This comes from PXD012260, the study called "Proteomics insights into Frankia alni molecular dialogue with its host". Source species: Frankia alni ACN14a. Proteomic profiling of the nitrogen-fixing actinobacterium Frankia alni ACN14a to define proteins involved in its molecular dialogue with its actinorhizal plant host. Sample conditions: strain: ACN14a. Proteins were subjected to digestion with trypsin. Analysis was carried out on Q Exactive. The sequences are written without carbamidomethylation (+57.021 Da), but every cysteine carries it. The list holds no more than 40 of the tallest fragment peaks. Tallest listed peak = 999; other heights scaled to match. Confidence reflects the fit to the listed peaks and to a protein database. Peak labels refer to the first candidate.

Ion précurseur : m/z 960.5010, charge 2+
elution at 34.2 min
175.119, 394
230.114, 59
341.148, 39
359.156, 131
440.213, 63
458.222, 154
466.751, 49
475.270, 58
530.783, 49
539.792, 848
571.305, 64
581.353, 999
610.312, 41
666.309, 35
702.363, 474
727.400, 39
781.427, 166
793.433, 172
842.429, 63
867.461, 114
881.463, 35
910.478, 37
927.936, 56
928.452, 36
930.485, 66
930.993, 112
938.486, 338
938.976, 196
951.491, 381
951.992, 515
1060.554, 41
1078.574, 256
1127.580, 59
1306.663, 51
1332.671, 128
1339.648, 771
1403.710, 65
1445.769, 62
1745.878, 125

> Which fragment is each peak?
{"y1": 175.12, "b3": 230.11, "b4-18": 341.15, "b4": 359.16, "b5-18": 440.21, "b5": 458.22, "y9-18^2": 530.78, "y9^2": 539.79, "b6": 571.31, "y5": 581.35, "b7-18": 610.31, "b8": 727.40, "y14^2": 781.43, "y7": 793.43, "b9": 842.43, "y16^2": 881.46, "p-18^2": 951.49, "p-17^2": 951.99, "y9-18": 1060.55, "y9": 1078.57, "b11": 1127.58, "y12-17": 1332.67, "b13": 1339.65, "y13-17": 1445.77, "b17": 1745.88}

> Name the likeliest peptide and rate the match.
1. TGAEVIGVDERPDGVHLR [confident, 99%]

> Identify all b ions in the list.
b3, b4, b5, b6, b8, b9, b11, b13 and b17.

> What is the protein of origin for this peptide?
Enzyme putative FAD/NAD(P)-binding domain (FRAAL4528, Q0RH63), residues 138 to 155.

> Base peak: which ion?
Assignment for m/z 581.353: y5, i.e. the last 5 residues (GVHLR), charge 1+.

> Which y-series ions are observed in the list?
y1, y5, y7, y9, y14 and y16.